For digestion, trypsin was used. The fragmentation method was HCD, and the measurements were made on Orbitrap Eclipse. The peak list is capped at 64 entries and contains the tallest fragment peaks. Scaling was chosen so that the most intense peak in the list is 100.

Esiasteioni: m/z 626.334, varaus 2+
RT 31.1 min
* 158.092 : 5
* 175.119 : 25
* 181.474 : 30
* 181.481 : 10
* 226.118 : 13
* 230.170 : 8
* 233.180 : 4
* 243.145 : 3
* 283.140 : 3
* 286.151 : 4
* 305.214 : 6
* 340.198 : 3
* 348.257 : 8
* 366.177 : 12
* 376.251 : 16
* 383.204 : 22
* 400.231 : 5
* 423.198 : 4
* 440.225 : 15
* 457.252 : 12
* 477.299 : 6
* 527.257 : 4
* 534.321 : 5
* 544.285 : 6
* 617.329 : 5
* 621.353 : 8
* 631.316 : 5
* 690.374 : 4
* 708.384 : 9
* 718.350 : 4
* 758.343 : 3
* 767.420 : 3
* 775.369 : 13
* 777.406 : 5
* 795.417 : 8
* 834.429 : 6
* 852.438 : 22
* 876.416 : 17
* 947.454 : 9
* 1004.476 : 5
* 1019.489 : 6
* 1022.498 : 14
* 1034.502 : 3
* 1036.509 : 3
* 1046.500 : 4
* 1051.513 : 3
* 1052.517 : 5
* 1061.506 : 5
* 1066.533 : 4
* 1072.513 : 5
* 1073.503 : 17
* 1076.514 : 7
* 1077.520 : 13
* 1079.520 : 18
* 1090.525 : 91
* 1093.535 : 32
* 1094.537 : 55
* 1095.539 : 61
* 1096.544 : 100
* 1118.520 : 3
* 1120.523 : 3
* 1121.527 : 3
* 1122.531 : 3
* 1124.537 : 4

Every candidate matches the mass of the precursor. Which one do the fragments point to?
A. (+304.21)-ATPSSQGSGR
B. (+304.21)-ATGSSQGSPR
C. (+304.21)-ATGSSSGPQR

Answer: C, (+304.21)-ATGSSSGPQR. b and y ions matched: 5 for A, 11 for B and 15 for C.

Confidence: 0.99
Ion assignments:
y1 +R 175.12
y3 +PQ 400.23
y4 +G 457.25
y5 +S 544.29
y6 +S 631.32
y7 +S 718.35
y8 +G 775.37
y9 +T 876.42
b1 +(+304.21)-A 376.25
b2 +T 477.30
b3 +G 534.32
b4 +S 621.35
b5 +S 708.38
b6 +S 795.42
b7 +G 852.44
y1-17 158.09
y2-17 286.15
y3-17 383.20
y4-17 440.23
y5-17 527.26
y8-17 758.34
b5-18 690.37
b6-18 777.41
b7-18 834.43
a1 348.26
a6 767.42
precursor-18^2+ 617.33
internal GPQ 283.14
cleaved tag 305.21